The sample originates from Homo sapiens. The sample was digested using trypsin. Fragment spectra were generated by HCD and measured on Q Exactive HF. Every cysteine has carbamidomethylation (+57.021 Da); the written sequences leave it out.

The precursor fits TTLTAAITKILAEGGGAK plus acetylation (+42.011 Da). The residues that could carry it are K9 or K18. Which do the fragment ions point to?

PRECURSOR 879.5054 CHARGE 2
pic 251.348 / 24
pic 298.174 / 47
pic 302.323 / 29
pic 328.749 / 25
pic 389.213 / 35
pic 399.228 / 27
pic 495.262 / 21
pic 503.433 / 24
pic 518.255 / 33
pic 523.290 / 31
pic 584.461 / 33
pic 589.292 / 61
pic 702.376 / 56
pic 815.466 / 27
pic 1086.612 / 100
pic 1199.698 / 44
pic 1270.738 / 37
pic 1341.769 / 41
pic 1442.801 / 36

Agreement with y5 at 389.213, y7 at 589.292 and y8 at 702.376 is found for K9 but not for K18. The modification is placed on K9, which gives TTLTAAITK[Acetyl]ILAEGGGAK.

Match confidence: 0.99
Assigned peaks:
  298.174 b3-H2O
  389.213 y5
  518.255 y6
  589.292 y7
  702.376 y8
  815.466 y9
  1086.612 y11
  1199.698 y12
  1270.738 y13
  1341.769 y14